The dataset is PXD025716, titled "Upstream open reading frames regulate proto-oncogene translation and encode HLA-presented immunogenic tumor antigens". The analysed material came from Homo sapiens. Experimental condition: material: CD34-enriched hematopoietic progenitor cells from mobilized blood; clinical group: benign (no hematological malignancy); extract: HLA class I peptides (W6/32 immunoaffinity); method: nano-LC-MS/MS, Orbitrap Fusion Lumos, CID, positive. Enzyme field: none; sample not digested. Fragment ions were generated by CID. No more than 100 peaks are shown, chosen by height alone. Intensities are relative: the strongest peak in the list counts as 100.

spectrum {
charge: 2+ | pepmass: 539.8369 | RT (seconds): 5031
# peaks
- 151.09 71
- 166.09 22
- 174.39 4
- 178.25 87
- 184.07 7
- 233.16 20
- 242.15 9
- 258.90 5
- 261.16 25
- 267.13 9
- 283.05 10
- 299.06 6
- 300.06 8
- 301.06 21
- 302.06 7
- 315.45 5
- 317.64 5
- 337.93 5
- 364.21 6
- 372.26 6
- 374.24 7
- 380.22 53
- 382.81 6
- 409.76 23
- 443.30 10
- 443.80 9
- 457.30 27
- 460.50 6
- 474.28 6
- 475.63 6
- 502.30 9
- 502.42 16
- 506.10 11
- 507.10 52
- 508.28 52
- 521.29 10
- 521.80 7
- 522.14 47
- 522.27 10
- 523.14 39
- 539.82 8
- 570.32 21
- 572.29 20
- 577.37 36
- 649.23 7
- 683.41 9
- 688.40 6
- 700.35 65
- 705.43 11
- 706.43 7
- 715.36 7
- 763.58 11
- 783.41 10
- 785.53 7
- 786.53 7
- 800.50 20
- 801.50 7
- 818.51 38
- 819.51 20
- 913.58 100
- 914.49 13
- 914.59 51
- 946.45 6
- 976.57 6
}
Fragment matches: y1 = 166.09, a2 = 233.16, b2 = 261.16, b3 = 374.24, y7++ = 409.76, b8++ = 457.30, b4 = 502.30, y5 = 577.37, y6-NH3 = 688.40, y6 = 705.43, y6 13C = 706.43, b7 = 800.50, b7 13C = 801.50, y7 = 818.51, y7 13C = 819.51, b8 = 913.58, b8 13C = 914.59
Putative IDs:
- LFIQGKLLF 99%
Chemical formula: C55H87N11O11 | Monoisotopic mass: 1077.6587 Da | Precursor mass error: +0.6 ppm | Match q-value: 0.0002 | Protein: Protein ARMCX6 (ARMCX6, Q7L4S7) | Location: 131-139 | Neutral mass: 1077.659 Da | Order taken from the database: L1-F2, G5-L7